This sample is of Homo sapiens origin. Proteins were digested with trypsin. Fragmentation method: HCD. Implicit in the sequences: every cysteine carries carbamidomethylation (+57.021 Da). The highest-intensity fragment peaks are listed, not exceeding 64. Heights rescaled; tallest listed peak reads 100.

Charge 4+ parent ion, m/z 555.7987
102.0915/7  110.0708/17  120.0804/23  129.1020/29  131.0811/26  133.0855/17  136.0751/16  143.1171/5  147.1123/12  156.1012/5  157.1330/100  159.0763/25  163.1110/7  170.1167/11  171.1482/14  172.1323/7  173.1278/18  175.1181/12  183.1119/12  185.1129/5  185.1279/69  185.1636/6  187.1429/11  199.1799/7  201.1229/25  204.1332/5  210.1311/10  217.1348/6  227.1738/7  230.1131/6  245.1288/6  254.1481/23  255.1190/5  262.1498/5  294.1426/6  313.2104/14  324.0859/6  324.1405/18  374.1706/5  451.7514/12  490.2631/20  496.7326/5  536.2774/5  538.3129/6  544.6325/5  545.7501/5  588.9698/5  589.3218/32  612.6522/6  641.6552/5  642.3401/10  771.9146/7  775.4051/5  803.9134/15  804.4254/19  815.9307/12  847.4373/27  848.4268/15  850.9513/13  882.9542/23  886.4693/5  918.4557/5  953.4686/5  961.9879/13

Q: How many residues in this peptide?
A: Number of residues: 22.

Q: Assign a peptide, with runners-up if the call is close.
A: LALSAASGLAHLHM(ox)EIVGTQGK, confident, 99%

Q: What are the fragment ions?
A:
157.1330 a2
185.1279 b2
589.3218 y6
129.1020 y1-H2O
847.4373 y16^2+
131.0811 internal SA-CO
201.1229 internal LS
159.0763 internal SA
882.9542 y17^2+
490.2631 y5
173.1278 internal LS-CO
110.0708 imm. H
803.9134 y15^2+
850.9513 y17-CH4SO^2+
961.9879 y19^2+
147.1123 y1
183.1119 internal LS-H2O
230.1131 internal TQ
612.6522 y18^3+
204.1332 y2
775.4051 y14^2+
641.6552 y19^3+
536.2774 y15^3+
588.9698 y17^3+
544.6325 b16^3+
953.4686 y19-NH3^2+